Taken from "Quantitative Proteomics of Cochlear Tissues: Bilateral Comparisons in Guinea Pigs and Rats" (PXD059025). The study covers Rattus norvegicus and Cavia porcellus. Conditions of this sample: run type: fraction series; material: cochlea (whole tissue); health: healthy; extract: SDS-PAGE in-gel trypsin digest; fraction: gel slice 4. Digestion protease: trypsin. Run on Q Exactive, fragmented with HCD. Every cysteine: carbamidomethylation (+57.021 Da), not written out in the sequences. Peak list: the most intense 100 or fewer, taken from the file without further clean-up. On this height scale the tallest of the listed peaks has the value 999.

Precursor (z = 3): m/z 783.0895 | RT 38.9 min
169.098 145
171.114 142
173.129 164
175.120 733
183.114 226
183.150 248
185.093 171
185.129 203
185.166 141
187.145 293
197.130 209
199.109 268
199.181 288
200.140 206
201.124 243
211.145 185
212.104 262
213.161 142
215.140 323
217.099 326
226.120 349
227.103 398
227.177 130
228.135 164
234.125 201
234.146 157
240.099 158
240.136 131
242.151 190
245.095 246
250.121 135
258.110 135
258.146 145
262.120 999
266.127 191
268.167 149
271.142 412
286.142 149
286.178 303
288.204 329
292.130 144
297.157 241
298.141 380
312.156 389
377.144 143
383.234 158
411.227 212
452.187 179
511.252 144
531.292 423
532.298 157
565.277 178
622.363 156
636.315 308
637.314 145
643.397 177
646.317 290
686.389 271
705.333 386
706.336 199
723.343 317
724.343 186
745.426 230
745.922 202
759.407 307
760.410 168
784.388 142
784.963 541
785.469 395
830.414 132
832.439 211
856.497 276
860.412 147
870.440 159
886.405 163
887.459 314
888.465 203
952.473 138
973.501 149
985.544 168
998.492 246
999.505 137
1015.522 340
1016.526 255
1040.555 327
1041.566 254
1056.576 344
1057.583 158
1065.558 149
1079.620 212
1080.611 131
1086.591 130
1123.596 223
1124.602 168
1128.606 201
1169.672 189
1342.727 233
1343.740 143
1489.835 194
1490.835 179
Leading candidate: FNISNGGPAPEAITDKIFQISK
Confidence: 60%
Neutral mass: 2346.247 Da
Peaks accounted for: 234.125 a2, 234.146 y2, 245.095 b2-NH3, 262.120 b2, 622.363 y5, 745.426 y13²⁺, 745.922 y13²⁺ iso1, 1079.620 y9, 1489.835 y13, 1490.835 y13 iso1